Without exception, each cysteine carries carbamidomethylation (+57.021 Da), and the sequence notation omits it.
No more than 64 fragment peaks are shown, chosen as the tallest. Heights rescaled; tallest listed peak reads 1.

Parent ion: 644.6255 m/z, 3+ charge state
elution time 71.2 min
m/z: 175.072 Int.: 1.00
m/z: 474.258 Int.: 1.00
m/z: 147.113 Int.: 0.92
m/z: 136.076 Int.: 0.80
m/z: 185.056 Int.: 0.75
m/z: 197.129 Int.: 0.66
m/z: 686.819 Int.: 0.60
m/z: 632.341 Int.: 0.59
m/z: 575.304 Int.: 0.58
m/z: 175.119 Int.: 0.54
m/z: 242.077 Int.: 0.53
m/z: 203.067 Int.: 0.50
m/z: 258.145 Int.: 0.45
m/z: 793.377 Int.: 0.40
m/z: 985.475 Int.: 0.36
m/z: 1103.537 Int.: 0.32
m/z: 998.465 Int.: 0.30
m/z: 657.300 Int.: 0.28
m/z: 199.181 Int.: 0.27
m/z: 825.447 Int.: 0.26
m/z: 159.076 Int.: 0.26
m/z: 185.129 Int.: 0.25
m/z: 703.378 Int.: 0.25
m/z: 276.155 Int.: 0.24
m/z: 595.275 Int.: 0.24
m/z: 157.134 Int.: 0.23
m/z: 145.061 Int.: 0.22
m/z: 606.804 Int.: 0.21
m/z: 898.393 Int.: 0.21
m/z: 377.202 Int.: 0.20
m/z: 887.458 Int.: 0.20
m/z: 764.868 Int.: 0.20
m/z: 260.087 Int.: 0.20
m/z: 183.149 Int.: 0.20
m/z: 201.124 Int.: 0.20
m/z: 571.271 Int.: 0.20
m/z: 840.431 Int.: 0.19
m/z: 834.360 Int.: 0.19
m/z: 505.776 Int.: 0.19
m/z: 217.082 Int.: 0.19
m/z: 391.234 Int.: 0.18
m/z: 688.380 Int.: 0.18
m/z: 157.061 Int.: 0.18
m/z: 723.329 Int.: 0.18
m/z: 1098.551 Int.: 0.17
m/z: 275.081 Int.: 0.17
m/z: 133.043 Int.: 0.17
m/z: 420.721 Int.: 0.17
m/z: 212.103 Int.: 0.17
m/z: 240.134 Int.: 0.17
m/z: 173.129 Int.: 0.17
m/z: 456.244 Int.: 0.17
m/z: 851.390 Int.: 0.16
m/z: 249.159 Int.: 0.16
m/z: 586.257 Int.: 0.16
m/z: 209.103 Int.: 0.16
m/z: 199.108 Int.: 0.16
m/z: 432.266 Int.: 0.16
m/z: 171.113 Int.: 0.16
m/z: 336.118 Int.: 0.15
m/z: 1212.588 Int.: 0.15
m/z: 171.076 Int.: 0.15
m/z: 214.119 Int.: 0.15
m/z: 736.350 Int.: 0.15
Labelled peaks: 133.043 [immonium C(cam)]; 145.061 [internal SG]; 147.113 [y1]; 171.113 [internal TP-CO]; 175.072 [a2]; 185.056 [b2-H2O]; 199.108 [internal TP]; 203.067 [b2]; 214.119 [internal GGV]; 242.077 [b3-H2O]; 258.145 [y2-H2O]; 260.087 [b3]; 275.081 [internal CN]; 276.155 [y2]; 377.202 [y3]; 456.244 [y4-H2O]; 474.258 [y4]; 575.304 [y5]; 606.804 [y10^2]; 686.819 [y11^2]; 688.380 [y6]; 736.350 [y12^2]; 764.868 [y13^2]; 793.377 [y14^2]; 825.447 [y7]; 985.475 [y8]; 1098.551 [y9]; 1212.588 [y10]
Likeliest peptide: DSGSGGVCNLCHITPTEK
Confidence: 99%
Modified residues: only the fixed ones; Formula: C77H126N24O30S2; Monoisotopic mass: 1930.8513 Da; Precursor mass error: +1.7 ppm; Share of listed intensity explained: 53%; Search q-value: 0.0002; Protein's organism: Caenorhabditis elegans; Observed mass: 1930.855 Da

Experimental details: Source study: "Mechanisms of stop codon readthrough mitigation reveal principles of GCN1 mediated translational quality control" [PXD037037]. Species listed for the study: Caenorhabditis elegans and Homo sapiens. The proteins had been digested by trypsin. MS2 spectra: HCD, acquired on Q Exactive HF.